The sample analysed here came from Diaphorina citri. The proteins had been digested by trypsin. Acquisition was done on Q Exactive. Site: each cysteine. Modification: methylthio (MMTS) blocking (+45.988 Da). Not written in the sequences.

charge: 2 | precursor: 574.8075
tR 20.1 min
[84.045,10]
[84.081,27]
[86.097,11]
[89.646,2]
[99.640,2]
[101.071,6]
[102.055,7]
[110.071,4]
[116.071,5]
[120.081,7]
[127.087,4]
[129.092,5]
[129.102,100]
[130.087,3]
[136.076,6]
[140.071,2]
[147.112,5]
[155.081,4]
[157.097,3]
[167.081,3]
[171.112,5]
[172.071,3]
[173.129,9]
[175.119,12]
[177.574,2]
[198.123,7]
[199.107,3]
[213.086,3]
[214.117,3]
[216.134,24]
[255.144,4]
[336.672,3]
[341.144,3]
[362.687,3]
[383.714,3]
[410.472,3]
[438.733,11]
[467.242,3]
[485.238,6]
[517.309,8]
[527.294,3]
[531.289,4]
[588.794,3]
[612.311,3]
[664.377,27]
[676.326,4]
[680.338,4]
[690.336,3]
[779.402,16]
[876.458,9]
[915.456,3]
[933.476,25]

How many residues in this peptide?
10 amino acid residues.

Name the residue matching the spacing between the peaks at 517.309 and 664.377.
The peaks are 147.068 apart, matching phenylalanine (F) with residue mass 147.068.

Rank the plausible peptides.
SKGPN[+0.9840]FTIQR
Confidence: 99%

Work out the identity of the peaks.
84.045  imm Q-NH3
84.081  imm K-NH3
86.097  imm L/I
101.071  imm Q
120.081  imm F
127.087  int. GP-CO
155.081  int. GP
175.119  y1
198.123  b2-H2O
199.107  b2-NH3
213.086  int. PN[+0.9840]
216.134  b2
255.144  b3-H2O
438.733  y7^2+
467.242  y8^2+
485.238  b5
517.309  y4
531.289  y9^2+
664.377  y5
779.402  y6
876.458  y7
915.456  y8-H2O
933.476  y8

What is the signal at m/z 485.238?
The peak at m/z 485.238 is the ion b5, which here means the first 5 residues (SKGPN), charge 1+.

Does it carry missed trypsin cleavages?
Yes; the enzyme missed 1, after K2.

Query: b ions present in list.
b2 and b5.

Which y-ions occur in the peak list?
y1, y4, y5, y6, y7, y8 and y9.